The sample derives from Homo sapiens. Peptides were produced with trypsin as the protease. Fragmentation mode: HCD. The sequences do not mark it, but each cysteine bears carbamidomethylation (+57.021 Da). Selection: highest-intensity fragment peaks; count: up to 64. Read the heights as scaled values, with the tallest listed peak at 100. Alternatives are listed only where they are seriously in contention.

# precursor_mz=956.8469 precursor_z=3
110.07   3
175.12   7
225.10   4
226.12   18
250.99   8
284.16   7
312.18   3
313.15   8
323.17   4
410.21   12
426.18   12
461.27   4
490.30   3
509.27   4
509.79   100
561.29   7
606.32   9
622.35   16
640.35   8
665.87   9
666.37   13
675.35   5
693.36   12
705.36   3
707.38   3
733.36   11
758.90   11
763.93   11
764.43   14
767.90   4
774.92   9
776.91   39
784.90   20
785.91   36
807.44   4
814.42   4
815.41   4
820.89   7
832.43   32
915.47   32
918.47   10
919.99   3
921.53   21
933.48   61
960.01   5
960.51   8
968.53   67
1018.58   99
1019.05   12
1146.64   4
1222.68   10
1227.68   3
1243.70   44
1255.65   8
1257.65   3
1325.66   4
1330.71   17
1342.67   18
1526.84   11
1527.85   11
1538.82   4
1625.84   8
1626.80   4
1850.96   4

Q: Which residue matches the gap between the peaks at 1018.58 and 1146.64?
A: For a gap of 128.06, the match is glutamine (Q), with residue mass 128.06.

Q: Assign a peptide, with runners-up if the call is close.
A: HSNSPPLVTPPQSPVSPQPPAITQVHR (99%)

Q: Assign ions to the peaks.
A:
175.12,y1
312.18,y2
640.35,y5
921.53,y8
461.27,y8(2+)
1018.58,y9
509.79,y9(2+)
1146.64,y10
1243.70,y11
622.35,y11(2+)
1330.71,y12
665.87,y12(2+)
1526.84,y14
763.93,y14(2+)
807.44,y15(2+)
919.99,y17(2+)
968.53,y18(2+)
1019.05,y19(2+)
225.10,b2
426.18,b4
733.36,b7
832.43,b8
933.48,b9
1255.65,b12
1342.67,b13
1625.84,b16
1850.96,b18
960.01,y18-17(2+)
814.42,b8-18
815.41,b8-17
915.47,b9-18
1325.66,b13-17
226.12,internal PQ
284.16,internal SPV
313.15,internal PQS
323.17,internal PPQ
410.21,internal PPQS
606.32,internal PPQSPV
110.07,imm(H)
666.37,y12(2+) 13C
764.43,y14(2+) 13C
960.51,y18-17(2+) 13C
1527.85,y14 13C

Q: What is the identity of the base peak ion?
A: The peak at m/z 509.79 comes from y9(2+), that is, the last 9 residues (PPAITQVHR), charge 2+.

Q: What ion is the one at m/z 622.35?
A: The peak at m/z 622.35 is y11(2+): the last 11 residues (PQPPAITQVHR), charge 2+.

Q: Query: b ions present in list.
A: b2, b4, b7, b8, b9, b12, b13, b16 and b18.